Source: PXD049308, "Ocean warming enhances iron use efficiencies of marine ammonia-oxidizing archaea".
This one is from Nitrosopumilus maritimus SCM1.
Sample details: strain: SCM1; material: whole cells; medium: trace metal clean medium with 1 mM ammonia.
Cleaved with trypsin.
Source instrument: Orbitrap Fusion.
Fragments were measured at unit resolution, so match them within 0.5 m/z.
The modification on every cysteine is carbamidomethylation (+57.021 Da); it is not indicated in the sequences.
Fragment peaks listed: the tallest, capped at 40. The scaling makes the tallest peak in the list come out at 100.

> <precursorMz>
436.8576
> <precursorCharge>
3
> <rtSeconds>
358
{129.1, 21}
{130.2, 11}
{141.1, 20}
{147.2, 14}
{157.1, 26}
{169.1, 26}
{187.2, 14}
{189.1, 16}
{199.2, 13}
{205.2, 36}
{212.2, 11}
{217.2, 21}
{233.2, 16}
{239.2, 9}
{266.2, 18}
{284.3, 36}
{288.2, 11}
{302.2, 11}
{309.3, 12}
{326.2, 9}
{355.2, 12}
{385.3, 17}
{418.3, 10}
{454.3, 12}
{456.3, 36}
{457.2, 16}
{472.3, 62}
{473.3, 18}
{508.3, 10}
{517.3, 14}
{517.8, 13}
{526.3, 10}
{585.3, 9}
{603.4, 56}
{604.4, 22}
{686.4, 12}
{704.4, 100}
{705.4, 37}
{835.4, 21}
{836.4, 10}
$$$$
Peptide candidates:
1) EGADTMTMSTHK 0.99
Modifications: none
Formula: C51H85N15O21S2
Calculated monoisotopic mass: 1307.5486 Da
Error: +1.8 ppm
Explained intensity: 67%
Cleavages seen: 9 of 11
Source protein: Serine hydroxymethyltransferase (glyA, A9A3Y9)
Position in protein: 227-238
Organism: Nitrosopumilus maritimus
Fragment ions:
| m/z | ion |
|---|---|
| 147.2 | y1 |
| 284.3 | y2 |
| 385.3 | y3 |
| 472.3 | y4 |
| 603.4 | y5 |
| 302.2 | y5²⁺ |
| 704.4 | y6 |
| 835.4 | y7 |
| 418.3 | y7²⁺ |
| 526.3 | y9²⁺ |
| 187.2 | b2 |
| 129.1 | y1-H2O |
| 266.2 | y2-H2O |
| 585.3 | y5-H2O |
| 686.4 | y6-H2O |
| 169.1 | b2-H2O |
| 355.2 | b4-H2O |
| 456.3 | b5-H2O |
| 473.3 | y4 iso1 |
| 604.4 | y5 iso1 |
| 705.4 | y6 iso1 |
| 836.4 | y7 iso1 |